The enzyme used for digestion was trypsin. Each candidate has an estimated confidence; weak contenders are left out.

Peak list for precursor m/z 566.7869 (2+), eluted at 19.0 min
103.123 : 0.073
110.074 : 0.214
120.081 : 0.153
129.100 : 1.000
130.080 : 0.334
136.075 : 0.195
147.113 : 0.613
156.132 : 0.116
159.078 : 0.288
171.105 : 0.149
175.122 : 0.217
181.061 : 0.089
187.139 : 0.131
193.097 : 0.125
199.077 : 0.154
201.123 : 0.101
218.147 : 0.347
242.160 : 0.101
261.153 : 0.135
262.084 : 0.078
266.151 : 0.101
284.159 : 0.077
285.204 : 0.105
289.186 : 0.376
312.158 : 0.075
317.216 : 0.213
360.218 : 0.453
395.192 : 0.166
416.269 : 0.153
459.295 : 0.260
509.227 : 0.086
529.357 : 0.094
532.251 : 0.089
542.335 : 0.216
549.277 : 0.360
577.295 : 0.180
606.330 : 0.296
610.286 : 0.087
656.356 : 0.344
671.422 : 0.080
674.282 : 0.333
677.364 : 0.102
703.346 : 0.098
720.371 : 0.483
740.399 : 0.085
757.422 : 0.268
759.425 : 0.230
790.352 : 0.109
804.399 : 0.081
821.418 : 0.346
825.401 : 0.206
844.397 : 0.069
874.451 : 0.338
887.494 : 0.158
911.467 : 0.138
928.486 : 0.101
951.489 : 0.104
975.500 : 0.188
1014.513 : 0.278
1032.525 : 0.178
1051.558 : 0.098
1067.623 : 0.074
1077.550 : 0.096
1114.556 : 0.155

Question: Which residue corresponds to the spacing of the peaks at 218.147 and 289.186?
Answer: The gap is 71.039, which matches alanine (A), residue mass 71.037.

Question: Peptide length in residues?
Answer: Number of residues: 11.

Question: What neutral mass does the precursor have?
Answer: Mass (neutral) 1131.559 Da, computed as (m/z − 1.00728) × 2.

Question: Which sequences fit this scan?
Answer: {"(pyro)-QSLTNM(ox)VAAAK": "99%"}

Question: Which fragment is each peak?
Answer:
| m/z | ion |
|---|---|
| 147.113 | y1 |
| 218.147 | y2 |
| 289.186 | y3 |
| 360.218 | y4 |
| 459.295 | y5 |
| 606.330 | y6 |
| 720.371 | y7 |
| 821.418 | y8 |
| 312.158 | b3 |
| 674.282 | b6 |
| 844.397 | b8 |
| 201.123 | y2-NH3 |
| 703.346 | y7-NH3 |
| 757.422 | y8-CH4SO |
| 804.399 | y8-NH3 |
| 181.061 | b2-H2O |
| 395.192 | b4-H2O |
| 509.227 | b5-H2O |
| 610.286 | b6-CH4SO |
| 284.159 | a3 |

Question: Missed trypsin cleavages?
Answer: None present.